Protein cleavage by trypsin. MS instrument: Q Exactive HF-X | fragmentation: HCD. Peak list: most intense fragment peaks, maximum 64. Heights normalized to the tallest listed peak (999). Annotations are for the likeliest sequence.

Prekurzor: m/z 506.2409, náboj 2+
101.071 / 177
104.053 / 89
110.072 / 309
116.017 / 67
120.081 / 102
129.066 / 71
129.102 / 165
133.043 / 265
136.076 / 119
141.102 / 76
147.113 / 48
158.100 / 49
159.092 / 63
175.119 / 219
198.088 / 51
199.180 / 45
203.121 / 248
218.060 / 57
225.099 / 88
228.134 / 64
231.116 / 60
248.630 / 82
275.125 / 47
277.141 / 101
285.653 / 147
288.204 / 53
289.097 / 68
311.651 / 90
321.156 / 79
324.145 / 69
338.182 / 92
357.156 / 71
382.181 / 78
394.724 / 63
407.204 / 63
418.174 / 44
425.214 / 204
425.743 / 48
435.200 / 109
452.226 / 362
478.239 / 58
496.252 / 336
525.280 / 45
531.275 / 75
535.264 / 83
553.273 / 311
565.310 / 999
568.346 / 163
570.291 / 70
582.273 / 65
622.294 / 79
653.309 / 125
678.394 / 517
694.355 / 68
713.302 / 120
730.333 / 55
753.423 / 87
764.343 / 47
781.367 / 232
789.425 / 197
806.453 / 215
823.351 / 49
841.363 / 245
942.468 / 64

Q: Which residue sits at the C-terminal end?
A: Arginine, i.e. R.

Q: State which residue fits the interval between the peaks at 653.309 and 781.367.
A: Spacing 128.058 -> glutamine (Q), residue mass 128.059.

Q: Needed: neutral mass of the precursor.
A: The calculation (m/z − 1.00728) × 2 returns 1010.467 Da.

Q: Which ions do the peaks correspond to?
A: [(203.12, "a2"), (781.37, "y6"), (175.12, "y1"), (101.07, "imm. Q"), (653.31, "y5"), (435.20, "y3"), (120.08, "imm. F"), (104.05, "imm. M"), (382.18, "y6-H2O^2"), (582.27, "y4"), (231.12, "b2"), (764.34, "y6-NH3"), (418.17, "y3-NH3")]

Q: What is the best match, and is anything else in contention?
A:
  MVQAFMER	0.99
Further peaks fit a co-eluting peptide: HSSLAGC(+57.02)QIINYR [z=3] - b2 225.10, y2 338.18, b4 425.21, y3 452.23, b5 496.25, b6 553.27, y4 565.31, y5 678.39, b7 713.30, y6 806.45, b8 841.36